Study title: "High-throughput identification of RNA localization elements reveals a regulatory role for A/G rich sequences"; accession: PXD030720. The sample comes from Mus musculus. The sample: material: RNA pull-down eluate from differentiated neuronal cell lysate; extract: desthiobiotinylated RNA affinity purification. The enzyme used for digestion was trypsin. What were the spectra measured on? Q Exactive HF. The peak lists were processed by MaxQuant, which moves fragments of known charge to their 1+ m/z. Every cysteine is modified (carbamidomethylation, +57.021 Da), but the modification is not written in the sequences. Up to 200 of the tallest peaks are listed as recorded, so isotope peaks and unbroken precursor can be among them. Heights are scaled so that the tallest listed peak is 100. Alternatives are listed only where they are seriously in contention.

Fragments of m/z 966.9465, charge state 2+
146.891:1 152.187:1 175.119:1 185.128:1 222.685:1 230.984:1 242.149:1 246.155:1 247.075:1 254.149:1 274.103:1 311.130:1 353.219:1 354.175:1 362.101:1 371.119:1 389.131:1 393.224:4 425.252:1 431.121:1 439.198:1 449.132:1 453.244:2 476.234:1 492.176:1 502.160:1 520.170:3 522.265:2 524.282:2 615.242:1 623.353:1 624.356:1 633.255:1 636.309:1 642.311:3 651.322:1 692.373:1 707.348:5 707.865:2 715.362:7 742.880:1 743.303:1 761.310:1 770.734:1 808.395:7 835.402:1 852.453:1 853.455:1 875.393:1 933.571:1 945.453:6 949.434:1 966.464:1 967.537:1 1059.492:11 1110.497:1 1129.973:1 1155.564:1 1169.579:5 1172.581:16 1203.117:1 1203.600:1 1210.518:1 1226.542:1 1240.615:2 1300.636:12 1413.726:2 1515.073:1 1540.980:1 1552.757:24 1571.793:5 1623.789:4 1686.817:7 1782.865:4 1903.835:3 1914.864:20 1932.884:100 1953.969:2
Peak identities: y1 175.119 | y2 246.155 | y3 393.224 | y4 522.265 | y5 636.309 | y6 707.348 | y7 808.395 | y8 945.453 | y9 1059.492 | y10 1172.581 | y11 1300.636 | y12 1413.726 | y13++ 742.880 | y14 1571.793 | y15 1686.817 | b2 247.075 | b3 362.101 | b4 449.132 | b5 520.170 | b6 633.255 | b7 761.310 | b11 1226.542 | y10-NH3 1155.564 | y11-NH3++ 642.311 | y15-NH3++ 835.402 | b4-H2O 431.121 | b5-H2O 502.160 | b6-H2O 615.242 | b7-H2O 743.303 | a5 492.176 | precursor 1932.884 | int DSA 274.103 | int DDSA 389.131
Top hit: MDDSALQLNHTANEFAR 0.99
Modified residues: none | Molecular formula: C80H125N25O29S | Monoisotopic mass: 1931.8796 Da | Error: -0.6 ppm | Matched intensity: 67% | Bonds covered: 15 of 16 | Protein: Sorting nexin-18 (Snx18, Q91ZR2) | Position in protein: 428-444 | Organism: Mus musculus